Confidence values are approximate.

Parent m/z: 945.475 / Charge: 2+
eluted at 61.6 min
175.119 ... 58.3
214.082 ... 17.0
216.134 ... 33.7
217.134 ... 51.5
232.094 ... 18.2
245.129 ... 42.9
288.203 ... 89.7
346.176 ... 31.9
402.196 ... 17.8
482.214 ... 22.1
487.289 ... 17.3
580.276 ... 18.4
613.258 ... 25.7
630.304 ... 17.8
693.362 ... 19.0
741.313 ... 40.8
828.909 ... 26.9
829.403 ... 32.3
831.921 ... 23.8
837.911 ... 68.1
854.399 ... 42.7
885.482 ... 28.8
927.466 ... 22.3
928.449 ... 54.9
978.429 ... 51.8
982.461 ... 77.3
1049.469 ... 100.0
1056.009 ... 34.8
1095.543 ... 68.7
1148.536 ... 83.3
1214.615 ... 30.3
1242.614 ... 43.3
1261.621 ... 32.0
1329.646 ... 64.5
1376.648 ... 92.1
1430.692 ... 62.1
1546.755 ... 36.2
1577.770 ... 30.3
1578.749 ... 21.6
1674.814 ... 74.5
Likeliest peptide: SKPFTSFIQLQMFC[+57.0215]R
Match confidence: high
Elemental formula: C86H132N22O22S2
Calculated mass: 1888.9328 Da
Matched intensity: 54%
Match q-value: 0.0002
Source protein: Elongation factor Tu (PSYICH_LOCUS1584, A0A9P0G7E2)
Protein positions: 371-385
Stretches of unproven order: S1-K2, F13-C14
Peak labels:
175.119 ... 58.3 y_1
214.082 ... 17.0 ?
216.134 ... 33.7 b_2
217.134 ... 51.5 PF-CO internal
232.094 ... 18.2 ?
245.129 ... 42.9 PF internal
288.203 ... 89.7 ?
346.176 ... 31.9 PFT internal
402.196 ... 17.8 ?
482.214 ... 22.1 y_3
487.289 ... 17.3 ?
580.276 ... 18.4 PFTSF internal
613.258 ... 25.7 y_4
630.304 ... 17.8 ?
693.362 ... 19.0 PFTSFI internal
741.313 ... 40.8 y_5
828.909 ... 26.9 y_13-H2O^2
829.403 ... 32.3 y_13-NH3^2
831.921 ... 23.8 ?
837.911 ... 68.1 y_13^2
854.399 ... 42.7 y_6
885.482 ... 28.8 ?
927.466 ... 22.3 ?
928.449 ... 54.9 ?
978.429 ... 51.8 ?
982.461 ... 77.3 y_7
1049.469 ... 100.0 ?
1056.009 ... 34.8 ?
1095.543 ... 68.7 y_8
1148.536 ... 83.3 ?
1214.615 ... 30.3 ?
1242.614 ... 43.3 y_9
1261.621 ... 32.0 ?
1329.646 ... 64.5 y_10
1376.648 ... 92.1 ?
1430.692 ... 62.1 y_11
1546.755 ... 36.2 ?
1577.770 ... 30.3 y_12
1578.749 ... 21.6 ?
1674.814 ... 74.5 y_13

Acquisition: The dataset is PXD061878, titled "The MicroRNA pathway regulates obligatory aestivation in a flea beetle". Derived from Psylliodes chrysocephalus. The study asks whether the microRNA pathway regulates obligatory summer dormancy (aestivation) in the cabbage stem flea beetle. Female adults fed dsRNA against Dicer-1 and Drosha, or control dsRNA against GFP, were sampled before aestivation (5 days) and during aestivation (15 days), with controls also at 30 days. Whole-body proteomes were compared by label-free quantification. Sample details: material: whole body, adult females (pool of 4). The protease used was trypsin. Note that the data were acquired on Q Exactive with HCD fragmentation.